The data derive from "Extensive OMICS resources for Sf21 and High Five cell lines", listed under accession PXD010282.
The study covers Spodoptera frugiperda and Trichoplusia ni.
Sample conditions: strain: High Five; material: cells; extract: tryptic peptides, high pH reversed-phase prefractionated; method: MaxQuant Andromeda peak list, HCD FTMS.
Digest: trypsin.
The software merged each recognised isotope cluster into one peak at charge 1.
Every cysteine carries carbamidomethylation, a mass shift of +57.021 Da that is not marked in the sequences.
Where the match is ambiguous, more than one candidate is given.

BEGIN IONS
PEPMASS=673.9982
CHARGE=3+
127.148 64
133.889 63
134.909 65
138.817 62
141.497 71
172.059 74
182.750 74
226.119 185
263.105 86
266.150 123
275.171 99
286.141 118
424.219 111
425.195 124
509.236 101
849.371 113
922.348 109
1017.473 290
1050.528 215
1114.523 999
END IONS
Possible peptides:
* VQPTPQPSAPPAPQQDM(ox)SK (tentative)
Measured neutral mass: 2018.973 Da
Identified fragments:
- int QP, 226.119
- int APP, 266.150
- int QPTP, 424.219
- y7++, 425.195
- y9++, 509.236
- y7+, 849.371
- y9+, 1017.473
- y10-CH4SO+, 1050.528
- y10+, 1114.523